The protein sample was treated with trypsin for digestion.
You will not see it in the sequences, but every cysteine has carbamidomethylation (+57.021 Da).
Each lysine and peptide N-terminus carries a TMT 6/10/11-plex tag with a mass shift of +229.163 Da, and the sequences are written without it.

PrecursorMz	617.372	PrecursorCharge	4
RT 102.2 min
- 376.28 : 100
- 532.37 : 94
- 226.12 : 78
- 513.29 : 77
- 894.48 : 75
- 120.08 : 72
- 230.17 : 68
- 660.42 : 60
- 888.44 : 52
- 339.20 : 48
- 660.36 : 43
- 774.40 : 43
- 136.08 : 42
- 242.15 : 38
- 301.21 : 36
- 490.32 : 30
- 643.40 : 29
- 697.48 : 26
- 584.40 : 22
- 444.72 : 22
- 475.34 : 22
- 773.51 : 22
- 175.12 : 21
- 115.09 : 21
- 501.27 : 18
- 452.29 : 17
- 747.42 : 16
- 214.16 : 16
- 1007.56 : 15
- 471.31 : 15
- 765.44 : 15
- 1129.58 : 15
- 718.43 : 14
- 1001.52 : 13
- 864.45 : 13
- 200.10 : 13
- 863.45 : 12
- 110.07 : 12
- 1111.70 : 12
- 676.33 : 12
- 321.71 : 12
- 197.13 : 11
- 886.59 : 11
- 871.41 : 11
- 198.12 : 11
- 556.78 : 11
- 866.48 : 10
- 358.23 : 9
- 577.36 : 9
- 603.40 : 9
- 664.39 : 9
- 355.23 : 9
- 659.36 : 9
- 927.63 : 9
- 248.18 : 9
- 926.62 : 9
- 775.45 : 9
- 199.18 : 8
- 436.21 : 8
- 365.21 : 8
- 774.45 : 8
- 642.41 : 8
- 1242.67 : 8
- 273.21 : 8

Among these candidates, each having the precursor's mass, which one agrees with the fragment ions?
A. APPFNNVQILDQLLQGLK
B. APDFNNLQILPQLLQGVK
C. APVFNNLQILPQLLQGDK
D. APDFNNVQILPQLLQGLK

Selected: B, APDFNNLQILPQLLQGVK.

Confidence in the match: 99%
Matched peaks: 120.08 imm. F, 198.12 internal PQ-CO, 214.16 internal LQ-CO, 226.12 internal PQ, 230.17 whole tag, 242.15 internal LQ, 273.21 a1, 301.21 b1, 339.20 internal LPQ, 355.23 internal LQI, 376.28 y1, 452.29 internal QILP, 475.34 y2, 513.29 b3, 532.37 y3, 642.41 y4-H2O, 643.40 y4-NH3, 660.36 b4, 660.42 y4, 773.51 y5, 774.40 b5, 871.41 b6-NH3, 886.59 y6, 888.44 b6, 1001.52 b7, 1111.70 y8, 1129.58 b8, 1242.67 b9
Likely also present: QILLYEALGAAVPEFAHTPLILNK, 5+, precursor 616.77. Ions: 471.31 b2, 490.32 y2, 584.40 b3, 603.40 y3, 697.48 b4, 926.62 y6